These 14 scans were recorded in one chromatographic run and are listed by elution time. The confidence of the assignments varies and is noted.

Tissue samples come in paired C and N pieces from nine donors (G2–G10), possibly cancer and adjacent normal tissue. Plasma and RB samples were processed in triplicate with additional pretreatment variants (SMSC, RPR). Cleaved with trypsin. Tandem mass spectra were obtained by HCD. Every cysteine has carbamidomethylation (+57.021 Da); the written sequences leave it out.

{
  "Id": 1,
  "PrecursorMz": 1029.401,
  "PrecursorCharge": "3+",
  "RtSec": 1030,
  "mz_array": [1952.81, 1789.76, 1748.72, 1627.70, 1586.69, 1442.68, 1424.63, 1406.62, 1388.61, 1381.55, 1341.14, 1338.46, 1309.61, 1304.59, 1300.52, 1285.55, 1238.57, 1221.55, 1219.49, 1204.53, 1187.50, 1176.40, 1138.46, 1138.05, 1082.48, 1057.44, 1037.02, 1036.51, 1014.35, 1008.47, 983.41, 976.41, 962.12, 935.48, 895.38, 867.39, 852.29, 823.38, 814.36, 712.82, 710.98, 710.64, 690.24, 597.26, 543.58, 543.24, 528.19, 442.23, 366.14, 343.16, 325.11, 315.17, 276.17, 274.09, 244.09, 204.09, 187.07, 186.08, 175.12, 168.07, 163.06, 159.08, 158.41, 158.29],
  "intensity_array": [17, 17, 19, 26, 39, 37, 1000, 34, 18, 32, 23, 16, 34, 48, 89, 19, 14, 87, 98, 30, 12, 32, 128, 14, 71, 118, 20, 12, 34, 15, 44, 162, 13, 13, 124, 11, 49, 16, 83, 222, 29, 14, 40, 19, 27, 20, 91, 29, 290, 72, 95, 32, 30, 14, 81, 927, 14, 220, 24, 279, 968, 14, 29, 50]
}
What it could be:
#1 DAGVVCTN[Glycan:HexNAc2Hex9]ETR, probable
Modified residues: an N-glycan of composition HexNAc2Hex9 on N8
Elemental formula: C117H196N18O75S
Fragment ions:
159.08: a2
168.07: HexNAc-2H2O oxonium
175.12: y1
186.08: HexNAc-H2O oxonium
187.07: b2
204.09: HexNAc oxonium
244.09: b3
276.17: y2
315.17: a4
343.16: b4
366.14: HexHexNAc oxonium
442.23: b5
528.19: Hex2HexNAc oxonium
543.24: Y2 3+
543.58: Y2 3+ isotope
597.26: Y3 3+
712.82: Y1 2+
814.36: Y2 2+
895.38: Y3 2+
976.41: Y4 2+
1057.44: Y5 2+
1221.55: Y0
1424.63: Y1
1627.70: Y2
1789.76: Y3

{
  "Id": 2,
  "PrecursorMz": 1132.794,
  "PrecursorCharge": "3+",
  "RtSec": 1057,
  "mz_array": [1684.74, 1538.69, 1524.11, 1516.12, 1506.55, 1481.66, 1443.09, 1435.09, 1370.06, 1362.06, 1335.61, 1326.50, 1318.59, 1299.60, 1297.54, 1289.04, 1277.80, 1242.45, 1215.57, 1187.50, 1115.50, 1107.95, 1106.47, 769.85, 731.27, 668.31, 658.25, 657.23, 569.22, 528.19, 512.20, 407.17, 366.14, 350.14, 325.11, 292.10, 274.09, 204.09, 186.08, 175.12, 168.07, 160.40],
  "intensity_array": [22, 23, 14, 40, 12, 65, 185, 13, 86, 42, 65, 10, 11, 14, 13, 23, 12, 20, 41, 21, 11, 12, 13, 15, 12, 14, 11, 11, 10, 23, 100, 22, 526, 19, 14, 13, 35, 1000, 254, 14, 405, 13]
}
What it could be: unknown

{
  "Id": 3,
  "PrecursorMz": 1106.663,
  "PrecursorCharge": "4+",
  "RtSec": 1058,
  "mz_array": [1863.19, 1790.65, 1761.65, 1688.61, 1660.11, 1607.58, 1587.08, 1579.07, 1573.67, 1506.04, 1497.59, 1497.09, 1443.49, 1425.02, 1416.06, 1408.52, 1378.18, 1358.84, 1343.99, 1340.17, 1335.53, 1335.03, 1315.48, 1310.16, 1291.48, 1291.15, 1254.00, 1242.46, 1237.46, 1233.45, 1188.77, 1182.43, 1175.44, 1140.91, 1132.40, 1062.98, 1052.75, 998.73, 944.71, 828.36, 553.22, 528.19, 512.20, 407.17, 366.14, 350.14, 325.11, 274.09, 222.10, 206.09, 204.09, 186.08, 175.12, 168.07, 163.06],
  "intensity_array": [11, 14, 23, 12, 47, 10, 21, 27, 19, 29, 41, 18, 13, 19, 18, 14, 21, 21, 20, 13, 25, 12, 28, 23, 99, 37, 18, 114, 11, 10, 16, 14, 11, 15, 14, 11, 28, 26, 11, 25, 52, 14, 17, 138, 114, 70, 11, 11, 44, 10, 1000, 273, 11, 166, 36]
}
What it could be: none found

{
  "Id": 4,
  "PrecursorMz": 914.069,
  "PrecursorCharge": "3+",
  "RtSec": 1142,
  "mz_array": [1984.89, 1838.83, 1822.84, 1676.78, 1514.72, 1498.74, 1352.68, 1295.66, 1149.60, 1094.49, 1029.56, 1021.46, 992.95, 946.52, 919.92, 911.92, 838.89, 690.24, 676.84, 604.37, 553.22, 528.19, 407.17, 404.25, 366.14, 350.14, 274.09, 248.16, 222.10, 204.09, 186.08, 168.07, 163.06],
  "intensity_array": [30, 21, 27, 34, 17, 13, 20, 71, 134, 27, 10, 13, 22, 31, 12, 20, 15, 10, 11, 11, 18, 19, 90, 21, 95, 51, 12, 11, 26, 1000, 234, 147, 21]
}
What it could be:
#1 LNDTVGVTK plus an N-glycan near 1794 Da; its composition is open, probable
Fragment ions:
168.07: HexNAc-2H2O oxonium
186.08: HexNAc-H2O oxonium
204.09: HexNAc oxonium
248.16: y2
366.14: HexHexNAc oxonium
404.25: y4
528.19: Hex2HexNAc oxonium
604.37: y6
676.84: Y2 2+
838.89: Y4 2+
919.92: Y5 2+
946.52: Y0
1149.60: Y1
1295.66: Y1+Fuc
1352.68: Y2
1498.74: Y2+Fuc
1514.72: Y3
1676.78: Y4
1838.83: Y5

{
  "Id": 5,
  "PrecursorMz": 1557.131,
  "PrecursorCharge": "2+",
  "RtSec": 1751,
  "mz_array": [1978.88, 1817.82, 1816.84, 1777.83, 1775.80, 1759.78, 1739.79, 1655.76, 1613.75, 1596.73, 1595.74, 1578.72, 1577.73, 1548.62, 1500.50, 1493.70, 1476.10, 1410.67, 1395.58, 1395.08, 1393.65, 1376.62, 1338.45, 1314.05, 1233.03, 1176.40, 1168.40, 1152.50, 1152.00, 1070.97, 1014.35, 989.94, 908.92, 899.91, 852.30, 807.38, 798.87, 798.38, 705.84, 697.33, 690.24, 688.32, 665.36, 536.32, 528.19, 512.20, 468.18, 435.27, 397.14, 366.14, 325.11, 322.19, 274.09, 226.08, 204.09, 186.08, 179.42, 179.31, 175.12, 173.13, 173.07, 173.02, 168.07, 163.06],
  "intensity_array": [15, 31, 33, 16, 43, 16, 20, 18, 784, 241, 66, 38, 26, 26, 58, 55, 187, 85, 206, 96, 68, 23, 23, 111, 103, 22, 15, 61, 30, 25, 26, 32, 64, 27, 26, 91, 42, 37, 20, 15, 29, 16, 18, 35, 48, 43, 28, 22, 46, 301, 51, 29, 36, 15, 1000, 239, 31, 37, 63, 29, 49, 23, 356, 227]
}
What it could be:
#1 QNNGAFNETLFR, glycosylated (about 1703 Da of glycan, composition uncertain), probable
Fragment ions:
168.07: HexNAc-2H2O oxonium
175.12: y1
186.08: HexNAc-H2O oxonium
204.09: HexNAc oxonium
226.08: b2-NH3
322.19: y2
366.14: HexHexNAc oxonium
397.14: b4-NH3
435.27: y3
468.18: b5-NH3
528.19: Hex2HexNAc oxonium
536.32: y4
665.36: y5
705.84: Y0 2+
807.38: Y1 2+
908.92: Y2 2+
989.94: Y3 2+
1070.97: Y4 2+
1152.00: Y5 2+
1152.50: Y5 2+ isotope
1410.67: Y0
1613.75: Y1
1816.84: Y2
1978.88: Y3

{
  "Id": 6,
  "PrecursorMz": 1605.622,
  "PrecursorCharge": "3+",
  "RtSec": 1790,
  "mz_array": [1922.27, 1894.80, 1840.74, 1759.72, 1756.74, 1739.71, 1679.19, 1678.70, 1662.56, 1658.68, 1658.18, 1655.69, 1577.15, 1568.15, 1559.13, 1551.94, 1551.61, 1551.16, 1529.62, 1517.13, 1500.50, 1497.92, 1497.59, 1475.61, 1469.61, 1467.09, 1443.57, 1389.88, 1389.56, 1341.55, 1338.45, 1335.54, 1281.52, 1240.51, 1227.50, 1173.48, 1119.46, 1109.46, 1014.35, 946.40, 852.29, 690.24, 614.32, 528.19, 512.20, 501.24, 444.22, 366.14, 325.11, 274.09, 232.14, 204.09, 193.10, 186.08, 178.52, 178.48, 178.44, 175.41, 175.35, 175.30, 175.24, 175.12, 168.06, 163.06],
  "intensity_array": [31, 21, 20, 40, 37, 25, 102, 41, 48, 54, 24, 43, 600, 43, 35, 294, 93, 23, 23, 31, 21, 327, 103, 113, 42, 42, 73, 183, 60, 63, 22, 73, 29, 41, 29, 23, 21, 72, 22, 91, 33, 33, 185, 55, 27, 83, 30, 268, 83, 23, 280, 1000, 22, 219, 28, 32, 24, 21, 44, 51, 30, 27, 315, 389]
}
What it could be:
#1 GYYNQSEAGSHTLQWMHGCELGPDGR, glycosylated (about 1865 Da of glycan, composition uncertain), probable
Fragment ions:
168.06: HexNAc-2H2O oxonium
175.12: y1
186.08: HexNAc-H2O oxonium
193.10: a2
204.09: HexNAc oxonium
232.14: y2
366.14: HexHexNAc oxonium
444.22: y4
501.24: y5
528.19: Hex2HexNAc oxonium
614.32: y6
1227.50: Y4 3+
1281.52: Y5 3+
1678.70: Y2 2+
1679.19: Y2 2+ isotope
1759.72: Y3 2+

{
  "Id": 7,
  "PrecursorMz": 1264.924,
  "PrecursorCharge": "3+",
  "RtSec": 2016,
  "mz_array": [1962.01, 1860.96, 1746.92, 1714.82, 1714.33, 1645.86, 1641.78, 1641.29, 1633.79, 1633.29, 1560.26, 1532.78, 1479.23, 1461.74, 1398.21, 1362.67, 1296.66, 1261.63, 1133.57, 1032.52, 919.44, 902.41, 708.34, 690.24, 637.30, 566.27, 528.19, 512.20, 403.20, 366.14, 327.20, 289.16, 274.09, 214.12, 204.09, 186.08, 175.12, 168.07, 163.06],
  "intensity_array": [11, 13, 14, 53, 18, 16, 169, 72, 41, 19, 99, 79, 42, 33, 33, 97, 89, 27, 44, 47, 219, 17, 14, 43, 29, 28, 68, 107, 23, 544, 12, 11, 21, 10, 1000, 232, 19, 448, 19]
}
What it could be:
#1 VN[Glycan:HexNAc3Hex4Fuc1]LTTNTIAVTQTLPNAAYNNR, probable
Modified residues: an N-glycan of composition HexNAc3Hex4Fuc1 on N2
Elemental formula: C156H258N34O74
Fragment ions:
168.07: HexNAc-2H2O oxonium
175.12: y1
186.08: HexNAc-H2O oxonium
204.09: HexNAc oxonium
214.12: b2
289.16: y2
327.20: b3
366.14: HexHexNAc oxonium
403.20: y3
512.20: HexHexNAcFuc oxonium
528.19: Hex2HexNAc oxonium
566.27: y4
637.30: y5
708.34: y6
902.41: y8-NH3
919.44: y8
1032.52: y9
1133.57: y10
1261.63: y11
1296.66: Y1 2+
1362.67: y12
1398.21: Y2 2+
1461.74: y13
1479.23: Y3 2+
1532.78: y14
1560.26: Y4 2+
1641.29: Y5 2+
1641.78: Y5 2+ isotope
1645.86: y15
1746.92: y16
1860.96: y17
1962.01: y18

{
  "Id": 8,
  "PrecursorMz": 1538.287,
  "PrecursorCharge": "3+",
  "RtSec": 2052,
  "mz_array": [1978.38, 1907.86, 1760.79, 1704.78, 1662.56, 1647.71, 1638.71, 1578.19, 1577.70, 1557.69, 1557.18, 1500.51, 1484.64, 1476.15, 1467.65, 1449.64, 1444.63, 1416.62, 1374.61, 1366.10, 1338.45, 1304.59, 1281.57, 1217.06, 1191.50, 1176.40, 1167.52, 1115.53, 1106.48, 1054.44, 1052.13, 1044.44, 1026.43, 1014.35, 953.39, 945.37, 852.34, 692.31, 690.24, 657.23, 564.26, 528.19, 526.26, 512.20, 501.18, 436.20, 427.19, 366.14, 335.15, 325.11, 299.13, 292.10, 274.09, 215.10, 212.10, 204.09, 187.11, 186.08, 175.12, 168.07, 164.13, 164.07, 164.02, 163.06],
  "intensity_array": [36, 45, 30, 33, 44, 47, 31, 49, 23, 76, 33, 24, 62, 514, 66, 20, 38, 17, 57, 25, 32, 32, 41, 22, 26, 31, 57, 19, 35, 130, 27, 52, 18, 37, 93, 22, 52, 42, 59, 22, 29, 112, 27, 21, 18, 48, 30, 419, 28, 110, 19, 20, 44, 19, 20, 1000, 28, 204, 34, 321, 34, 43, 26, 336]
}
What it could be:
#1 DVGSCPNSQVFLYNLTTCQQTCR with an N-glycan of about 1865 Da, composition not settled, probable
Fragment ions:
168.07: HexNAc-2H2O oxonium
175.12: y1
186.08: HexNAc-H2O oxonium
187.11: a2
204.09: HexNAc oxonium
212.10: internal PN
215.10: b2
299.13: internal PNS
335.15: y2
366.14: HexHexNAc oxonium
427.19: internal PNSQ
436.20: y3
501.18: b5-H2O
526.26: internal PNSQV
528.19: Hex2HexNAc oxonium
564.26: y4
692.31: y5
852.34: y6
945.37: b9
953.39: y7
1026.43: b10-H2O
1044.44: b10
1052.13: Y2 3+
1054.44: y8
1115.53: y18 2+
1167.52: y9
1191.50: b11
1281.57: y10
1304.59: b12
1374.61: Y0 2+
1444.63: y11
1449.64: b13-H2O
1467.65: b13
1476.15: Y1 2+
1577.70: Y2 2+
1578.19: Y2 2+ isotope
1704.78: y13

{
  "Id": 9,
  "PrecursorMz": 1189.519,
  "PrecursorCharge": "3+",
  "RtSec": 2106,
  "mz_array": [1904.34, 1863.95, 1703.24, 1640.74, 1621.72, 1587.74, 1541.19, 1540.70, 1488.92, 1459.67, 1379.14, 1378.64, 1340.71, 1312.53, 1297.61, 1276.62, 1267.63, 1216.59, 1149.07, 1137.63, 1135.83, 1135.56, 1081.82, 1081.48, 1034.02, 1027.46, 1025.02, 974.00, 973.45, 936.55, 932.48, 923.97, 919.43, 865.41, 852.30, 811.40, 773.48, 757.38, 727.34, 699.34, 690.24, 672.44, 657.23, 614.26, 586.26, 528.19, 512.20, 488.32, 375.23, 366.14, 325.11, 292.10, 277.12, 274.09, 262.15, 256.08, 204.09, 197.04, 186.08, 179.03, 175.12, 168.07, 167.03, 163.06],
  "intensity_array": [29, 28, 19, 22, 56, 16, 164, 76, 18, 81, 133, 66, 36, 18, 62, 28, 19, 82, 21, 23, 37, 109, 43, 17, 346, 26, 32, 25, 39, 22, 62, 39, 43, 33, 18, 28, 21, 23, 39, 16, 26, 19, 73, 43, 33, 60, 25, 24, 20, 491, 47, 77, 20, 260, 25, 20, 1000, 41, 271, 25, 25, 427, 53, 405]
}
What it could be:
#1 FEAEHISNYTALLLSR plus an N-glycan near 1703 Da; its composition is open, probable
Fragment ions:
168.07: HexNAc-2H2O oxonium
175.12: y1
186.08: HexNAc-H2O oxonium
204.09: HexNAc oxonium
262.15: y2
277.12: b2
366.14: HexHexNAc oxonium
375.23: y3
488.32: y4
528.19: Hex2HexNAc oxonium
586.26: a5
614.26: b5
672.44: y6
699.34: a6
727.34: b6
757.38: Y2 3+
773.48: y7
811.40: Y3 3+
865.41: Y4 3+
919.43: Y5 3+
932.48: Y0 2+
936.55: y8
1034.02: Y1 2+
1135.56: Y2 2+
1137.63: y10
1216.59: Y3 2+
1297.61: Y4 2+
1378.64: Y5 2+
1379.14: Y5 2+ isotope
1863.95: Y0

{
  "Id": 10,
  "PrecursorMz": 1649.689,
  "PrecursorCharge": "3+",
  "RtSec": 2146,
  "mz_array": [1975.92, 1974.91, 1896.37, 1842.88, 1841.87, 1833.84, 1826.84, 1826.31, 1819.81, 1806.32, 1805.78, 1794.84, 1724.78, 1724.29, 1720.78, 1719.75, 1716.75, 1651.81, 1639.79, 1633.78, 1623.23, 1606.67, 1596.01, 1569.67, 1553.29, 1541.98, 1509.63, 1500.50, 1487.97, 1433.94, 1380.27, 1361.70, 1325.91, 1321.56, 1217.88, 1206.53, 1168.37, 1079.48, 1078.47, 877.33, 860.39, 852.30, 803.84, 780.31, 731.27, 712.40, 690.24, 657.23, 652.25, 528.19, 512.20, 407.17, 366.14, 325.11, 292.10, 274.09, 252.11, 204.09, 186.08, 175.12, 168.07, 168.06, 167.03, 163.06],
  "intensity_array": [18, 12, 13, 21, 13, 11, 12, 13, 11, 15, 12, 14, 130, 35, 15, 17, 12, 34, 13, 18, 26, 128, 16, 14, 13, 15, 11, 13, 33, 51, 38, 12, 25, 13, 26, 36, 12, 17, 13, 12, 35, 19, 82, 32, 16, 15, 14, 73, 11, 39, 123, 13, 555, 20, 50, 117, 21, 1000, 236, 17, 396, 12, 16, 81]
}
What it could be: unknown

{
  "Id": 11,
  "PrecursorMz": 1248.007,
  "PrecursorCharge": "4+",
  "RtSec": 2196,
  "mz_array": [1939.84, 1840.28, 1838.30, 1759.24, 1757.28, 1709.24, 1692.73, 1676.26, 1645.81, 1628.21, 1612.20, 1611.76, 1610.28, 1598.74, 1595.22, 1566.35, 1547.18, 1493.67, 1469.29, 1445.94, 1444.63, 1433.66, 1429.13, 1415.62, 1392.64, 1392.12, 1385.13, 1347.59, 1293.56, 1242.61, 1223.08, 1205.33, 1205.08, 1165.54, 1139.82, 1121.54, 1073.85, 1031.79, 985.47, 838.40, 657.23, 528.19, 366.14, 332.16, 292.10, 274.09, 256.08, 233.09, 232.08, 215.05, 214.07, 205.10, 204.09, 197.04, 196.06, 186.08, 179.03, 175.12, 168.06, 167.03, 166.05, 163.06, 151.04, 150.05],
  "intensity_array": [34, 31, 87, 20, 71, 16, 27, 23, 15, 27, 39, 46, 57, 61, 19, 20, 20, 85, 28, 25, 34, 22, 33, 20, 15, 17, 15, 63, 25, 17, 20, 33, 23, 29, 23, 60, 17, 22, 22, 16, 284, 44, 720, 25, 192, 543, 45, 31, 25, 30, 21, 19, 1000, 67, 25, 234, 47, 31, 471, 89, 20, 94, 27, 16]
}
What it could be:
#1 ENLTAPGSDSAVFFEQGTTR carrying about 2862 Da of N-glycan of unsettled composition, probable
Fragment ions:
168.06: HexNAc-2H2O oxonium
175.12: y1
186.08: HexNAc-H2O oxonium
204.09: HexNAc oxonium
274.09: NeuAc-H2O oxonium
292.10: NeuAc oxonium
366.14: HexHexNAc oxonium
528.19: Hex2HexNAc oxonium
657.23: HexHexNAcNeuAc oxonium
838.40: y7
985.47: y8
1165.54: Y1 2+
1242.61: y11
1429.13: Y4 2+
1598.74: y15

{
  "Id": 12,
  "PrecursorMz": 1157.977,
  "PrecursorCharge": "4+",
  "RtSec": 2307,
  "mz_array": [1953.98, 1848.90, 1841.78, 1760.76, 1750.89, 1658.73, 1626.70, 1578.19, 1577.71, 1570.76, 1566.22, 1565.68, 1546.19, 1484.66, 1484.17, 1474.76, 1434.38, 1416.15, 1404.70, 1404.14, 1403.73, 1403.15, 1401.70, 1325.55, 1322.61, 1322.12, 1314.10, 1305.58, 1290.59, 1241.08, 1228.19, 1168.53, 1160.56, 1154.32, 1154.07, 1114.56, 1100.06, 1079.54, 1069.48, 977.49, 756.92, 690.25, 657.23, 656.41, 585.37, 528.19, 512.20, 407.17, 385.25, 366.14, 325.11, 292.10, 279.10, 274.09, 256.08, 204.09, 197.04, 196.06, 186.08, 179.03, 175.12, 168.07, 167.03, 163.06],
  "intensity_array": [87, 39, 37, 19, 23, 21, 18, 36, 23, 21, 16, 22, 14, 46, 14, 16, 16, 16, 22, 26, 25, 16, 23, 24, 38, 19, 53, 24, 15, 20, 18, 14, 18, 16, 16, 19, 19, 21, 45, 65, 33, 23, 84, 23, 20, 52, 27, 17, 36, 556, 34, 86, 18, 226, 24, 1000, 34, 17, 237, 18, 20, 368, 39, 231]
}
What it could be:
#1 DYYPIN[Glycan:HexNAc5Hex7Fuc1NeuAc2]ESLASLPLR, probable
Modified residues: an N-glycan of composition HexNAc5Hex7Fuc1NeuAc2 on N6
Elemental formula: C190H302N26O105
Fragment ions:
168.07: HexNAc-2H2O oxonium
175.12: y1
186.08: HexNAc-H2O oxonium
204.09: HexNAc oxonium
274.09: NeuAc-H2O oxonium
279.10: b2
292.10: NeuAc oxonium
366.14: HexHexNAc oxonium
385.25: y3
512.20: HexHexNAcFuc oxonium
528.19: Hex2HexNAc oxonium
585.37: y5
656.41: y6
657.23: HexHexNAcNeuAc oxonium
977.49: Y1 2+
1241.08: Y4 2+
1322.12: Y5 2+
1750.89: Y0
1953.98: Y1

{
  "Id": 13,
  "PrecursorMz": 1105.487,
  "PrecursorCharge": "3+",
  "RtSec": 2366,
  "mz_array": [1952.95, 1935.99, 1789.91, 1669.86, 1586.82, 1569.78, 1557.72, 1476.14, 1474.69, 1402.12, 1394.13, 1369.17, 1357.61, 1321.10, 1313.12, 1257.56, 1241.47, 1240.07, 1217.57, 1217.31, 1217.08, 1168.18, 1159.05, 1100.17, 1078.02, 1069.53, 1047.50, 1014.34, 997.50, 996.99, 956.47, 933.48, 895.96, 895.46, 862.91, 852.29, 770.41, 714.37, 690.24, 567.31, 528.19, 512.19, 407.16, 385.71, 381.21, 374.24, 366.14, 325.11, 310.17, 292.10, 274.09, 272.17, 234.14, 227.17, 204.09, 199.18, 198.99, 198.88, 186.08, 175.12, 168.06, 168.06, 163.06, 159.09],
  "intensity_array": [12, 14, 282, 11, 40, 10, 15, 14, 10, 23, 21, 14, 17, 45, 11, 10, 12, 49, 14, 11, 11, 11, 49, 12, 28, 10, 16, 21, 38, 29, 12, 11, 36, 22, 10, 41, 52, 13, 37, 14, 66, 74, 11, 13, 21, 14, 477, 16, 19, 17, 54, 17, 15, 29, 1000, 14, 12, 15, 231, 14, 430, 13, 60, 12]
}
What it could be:
#1 ILFWAQNFSVAYK, glycosylated (about 1728 Da of glycan, composition uncertain), probable
Fragment ions:
159.09: immonium W
168.06: HexNAc-2H2O oxonium
186.08: HexNAc-H2O oxonium
199.18: a2
204.09: HexNAc oxonium
227.17: b2
310.17: y2
366.14: HexHexNAc oxonium
374.24: b3
381.21: y3
512.19: HexHexNAcFuc oxonium
528.19: Hex2HexNAc oxonium
567.31: y5
714.37: y6
895.46: Y1 2+
895.96: Y1 2+ isotope
956.47: y8
996.99: Y2 2+
997.50: Y2 2+ isotope
1078.02: Y3 2+
1159.05: Y4 2+
1240.07: Y5 2+
1586.82: Y0
1789.91: Y1

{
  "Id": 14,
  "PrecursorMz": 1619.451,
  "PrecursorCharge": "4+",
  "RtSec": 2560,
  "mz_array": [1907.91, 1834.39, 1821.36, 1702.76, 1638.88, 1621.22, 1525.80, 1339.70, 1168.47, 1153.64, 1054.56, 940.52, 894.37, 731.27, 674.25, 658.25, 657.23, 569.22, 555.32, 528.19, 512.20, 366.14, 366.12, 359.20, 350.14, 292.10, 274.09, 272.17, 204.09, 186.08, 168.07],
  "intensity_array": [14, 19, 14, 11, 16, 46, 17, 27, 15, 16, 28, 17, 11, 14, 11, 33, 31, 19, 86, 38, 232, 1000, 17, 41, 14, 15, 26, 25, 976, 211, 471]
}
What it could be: none found